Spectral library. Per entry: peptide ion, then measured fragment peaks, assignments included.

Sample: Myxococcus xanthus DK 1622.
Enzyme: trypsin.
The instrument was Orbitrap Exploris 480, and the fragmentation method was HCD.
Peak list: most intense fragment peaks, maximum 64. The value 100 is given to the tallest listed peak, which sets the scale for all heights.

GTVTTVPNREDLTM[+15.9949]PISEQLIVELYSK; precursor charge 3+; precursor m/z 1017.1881
284.159:12.1
292.132:9.2
333.193:9.3
341.182:12.7 "b4-H2O"
359.194:15.2 "b4"
397.206:17.4 "y3"
424.219:18.1
442.229:31.0 "b5-H2O"
505.274:10.5
510.293:15.0 "y4"
523.290:30.2
541.299:33.1 "b6-H2O"
542.296:12.0
579.242:10.5
625.314:9.8
639.339:12.2 "y5"
643.318:19.6
738.408:25.3 "y6"
739.379:23.2
756.403:18.9
757.375:13.1 "b14-H2O^2"
759.919:41.2 "y13^2"
833.946:15.2
851.484:29.7 "y7"
852.477:14.4
944.215:11.5
944.461:25.1
955.433:16.1
964.573:12.4 "y8"
973.443:19.8
977.470:25.4
986.485:12.8
992.154:13.3
992.815:21.5
995.897:22.1
996.188:36.2
996.535:17.0
1008.496:18.7
1064.499:32.5
1086.529:11.9
1090.501:10.6
1092.623:14.2 "y9"
1099.571:9.2
1155.575:10.4
1165.558:52.9
1166.546:23.2
1170.580:9.6 "b11"
1183.573:14.6
1214.141:17.9 "y21-CH4SO^2"
1215.605:14.1
1221.669:12.4 "y10"
1237.636:11.2 "y21-NH3^2"
1246.143:100.0 "y21^2"
1278.625:50.6
1283.660:14.2 "b12"
1295.677:28.2 "y22^2"
1308.704:74.7 "y11"
1346.198:18.5 "y23^2"
1384.718:19.8 "b13"
1391.714:32.7
1396.722:19.3 "y24^2"
1518.844:69.5 "y13"
1531.744:46.5 "b14"
1577.786:16.5
P(correct): 0.90

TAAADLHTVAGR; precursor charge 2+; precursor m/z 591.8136
251.152:5.4 "int(LH)"
258.110:18.3 "int(AAD)"
258.145:5.7
269.161:7.8
297.157:10.9 "b4-H2O"
303.177:21.7 "y3"
311.172:9.7
315.168:10.7 "b4"
320.682:21.0 "y6^2"
355.201:7.8
361.107:5.7
362.168:8.1
368.217:6.9 "y7-H2O^2"
377.224:13.4 "y7^2"
385.258:16.2
402.246:22.9 "y4"
412.184:8.6 "b5-H2O"
425.728:5.6 "y8-H2O^2"
427.738:7.7
428.250:5.6
430.193:21.2 "b5"
434.737:9.5 "y8^2"
435.239:12.8
443.725:6.7
470.255:28.2 "y9^2"
477.765:7.6
496.771:12.1 "y10-H2O^2"
500.287:5.5
503.294:60.6 "y5"
505.773:100.0 "y10^2"
515.285:8.3 "a6"
525.271:7.0 "b6-H2O"
527.789:6.2
533.786:8.4
534.280:5.4
541.290:33.4 "y11^2"
543.283:6.9 "b6"
560.791:5.9
563.333:25.0
569.800:6.3
573.803:6.6
574.283:9.9
575.246:8.9
582.293:7.4
582.808:51.0 "precursor-H2O^2"
601.320:14.1
640.351:91.7 "y6"
672.359:8.3
680.337:11.8 "b7"
709.902:26.0
743.400:14.1
744.390:5.7
753.437:47.5 "y7"
780.380:10.8
781.388:13.5 "b8"
814.439:19.3
868.462:51.3 "y8"
885.476:9.7
886.477:10.5
939.502:42.9 "y9"
954.527:6.1
956.502:7.0
966.507:11.0
1010.537:49.5 "y10"
P(correct): 0.99

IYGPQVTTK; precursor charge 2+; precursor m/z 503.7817
250.163:4.4
262.142:4.3
274.189:2.7
276.167:6.4
277.155:12.6 "b2"
281.051:26.9
282.170:29.9
283.141:4.5 "int(GPQ)"
288.203:2.8
291.167:24.5
299.062:33.5
300.158:5.2
315.113:3.2
316.128:2.6
317.195:5.4
332.141:3.2
334.179:3.6 "b3"
337.197:10.2 "y6^2"
338.640:5.1
341.019:4.8
344.183:8.8
344.977:10.4
349.209:8.6 "y3"
359.028:5.9
365.709:4.9 "y7^2"
369.225:3.4
380.230:2.7
382.209:3.7 "int(GPQV)"
404.252:15.7
415.037:20.7
445.229:7.0
445.707:4.3
446.203:3.1 "int(YGPQ)"
447.242:7.3 "y8^2"
448.277:5.1 "y4"
466.280:10.6
483.257:5.0
485.247:2.6
486.253:3.8
495.275:4.5 "precursor-NH3^2"
517.340:12.6
518.337:3.8
547.230:13.8
552.306:3.6
559.306:3.2 "y5-NH3"
563.331:61.5
566.295:2.7
576.335:3.9 "y5"
586.296:2.6
607.320:7.6
646.368:3.5
648.272:7.9
664.382:16.6
673.391:16.2 "y6"
676.269:20.3
703.400:18.5
712.406:3.2 "y7-H2O"
730.410:100.0 "y7"
777.473:13.4
805.318:2.8
832.440:3.6
862.337:5.7
893.473:40.8 "y8"
991.374:5.7
P(correct): 0.99